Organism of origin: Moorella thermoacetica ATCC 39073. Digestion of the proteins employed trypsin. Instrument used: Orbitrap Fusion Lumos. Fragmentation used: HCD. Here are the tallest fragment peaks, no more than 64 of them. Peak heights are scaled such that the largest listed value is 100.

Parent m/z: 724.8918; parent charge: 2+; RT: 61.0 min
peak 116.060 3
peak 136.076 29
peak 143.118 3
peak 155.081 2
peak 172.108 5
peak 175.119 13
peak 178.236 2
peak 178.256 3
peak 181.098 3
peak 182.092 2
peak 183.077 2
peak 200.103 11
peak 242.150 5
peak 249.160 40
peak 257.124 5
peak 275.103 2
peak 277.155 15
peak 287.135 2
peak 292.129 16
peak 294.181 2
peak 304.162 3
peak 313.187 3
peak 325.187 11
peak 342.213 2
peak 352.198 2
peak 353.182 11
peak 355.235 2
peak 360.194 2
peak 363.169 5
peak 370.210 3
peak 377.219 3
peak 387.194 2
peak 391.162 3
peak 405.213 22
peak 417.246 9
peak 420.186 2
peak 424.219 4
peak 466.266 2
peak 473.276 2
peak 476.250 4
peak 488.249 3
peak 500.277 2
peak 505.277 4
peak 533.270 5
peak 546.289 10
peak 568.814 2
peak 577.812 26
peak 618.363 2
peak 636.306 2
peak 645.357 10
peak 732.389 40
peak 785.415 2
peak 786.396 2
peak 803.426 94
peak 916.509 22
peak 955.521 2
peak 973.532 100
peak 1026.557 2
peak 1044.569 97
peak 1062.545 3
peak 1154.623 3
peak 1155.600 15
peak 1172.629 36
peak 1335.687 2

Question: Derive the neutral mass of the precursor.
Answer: In daltons, 1447.769, from (m/z − 1.00728) × 2.

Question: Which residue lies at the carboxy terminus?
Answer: Arginine, R.

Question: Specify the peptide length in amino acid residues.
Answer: Residue count: 13.

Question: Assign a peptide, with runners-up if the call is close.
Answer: LYQAGIASVEIER (very high)

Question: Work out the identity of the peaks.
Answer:
973.532,y9
1044.569,y10
803.426,y7
249.160,a2
732.389,y6
1172.629,y11
136.076,Y immonium
577.812,y11-18^2
405.213,b3
916.509,y8
292.129,internal-YQ
1155.600,y11-17
277.155,b2
175.119,y1
200.103,internal-QA
546.289,y4
645.357,y5
417.246,y3
172.108,internal-QA-28
242.150,internal-AGI
533.270,b5
257.124,internal-QAG
363.169,internal-YQA
476.250,b4
505.277,a5
370.210,internal-QAGI
304.162,y2
1154.623,y11-18
313.187,internal-AGIA
377.219,a3
785.415,y7-18
1335.687,y12
955.521,y9-18
420.186,internal-YQAG
1026.557,y10-18
287.135,y2-17
786.396,y7-17

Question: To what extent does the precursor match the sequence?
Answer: That is an error of +1.3 ppm, since the calculated m/z is 724.8908.

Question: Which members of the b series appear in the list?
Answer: b2, b3, b4 and b5.

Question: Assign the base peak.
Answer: m/z 973.532 is y9: the last 9 residues (GIASVEIER), charge 1+.

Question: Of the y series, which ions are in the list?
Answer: y1, y2, y3, y4, y5, y6, y7, y8, y9, y10, y11 and y12.